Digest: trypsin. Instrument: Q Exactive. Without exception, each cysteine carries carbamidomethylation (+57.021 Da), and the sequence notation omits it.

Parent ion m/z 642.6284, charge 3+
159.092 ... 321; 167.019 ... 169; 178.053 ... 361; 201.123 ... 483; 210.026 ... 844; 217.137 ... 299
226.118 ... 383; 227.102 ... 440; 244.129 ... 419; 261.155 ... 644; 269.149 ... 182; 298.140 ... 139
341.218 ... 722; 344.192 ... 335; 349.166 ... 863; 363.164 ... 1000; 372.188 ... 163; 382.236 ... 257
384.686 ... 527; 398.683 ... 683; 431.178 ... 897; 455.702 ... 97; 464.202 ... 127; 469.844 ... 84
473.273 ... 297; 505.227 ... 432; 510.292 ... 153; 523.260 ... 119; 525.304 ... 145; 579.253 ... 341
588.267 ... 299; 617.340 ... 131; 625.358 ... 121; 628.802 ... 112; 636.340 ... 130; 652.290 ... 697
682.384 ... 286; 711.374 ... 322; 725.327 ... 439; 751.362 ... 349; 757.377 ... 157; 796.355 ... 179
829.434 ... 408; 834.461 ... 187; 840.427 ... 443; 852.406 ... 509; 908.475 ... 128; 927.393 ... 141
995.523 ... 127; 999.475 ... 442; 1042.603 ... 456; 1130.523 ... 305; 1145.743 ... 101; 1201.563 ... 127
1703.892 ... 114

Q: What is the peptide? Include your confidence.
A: SDKEQHAMFTVFDENK [99%]

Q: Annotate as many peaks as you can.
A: y2-NH3 at 244.13, y2 at 261.16, b6^2+ at 363.16, y3-H2O at 372.19, b7^2+ at 398.68, b8^2+ at 464.20, y4 at 505.23, int(KEQH) at 523.26, b10-H2O^2+ at 579.25, b5 at 588.27, b11-H2O^2+ at 628.80, y5 at 652.29, b6 at 725.33, y6 at 751.36, b7 at 796.36, y7 at 852.41, b8 at 927.39, y8 at 999.48, y9 at 1130.52, y10 at 1201.56

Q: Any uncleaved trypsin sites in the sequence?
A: Missed cleavages: 1; C-terminal to K3.

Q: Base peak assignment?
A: The peak at m/z 363.164 is the ion b6^2+, which here means the first 6 residues (SDKEQH), charge 2+.

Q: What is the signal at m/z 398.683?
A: The signal at m/z 398.683 is annotated b7^2+: the first 7 residues (SDKEQHA), charge 2+.

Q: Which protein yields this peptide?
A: ferroxidase (f5, A0A1S3NXF1), residues 583 to 598.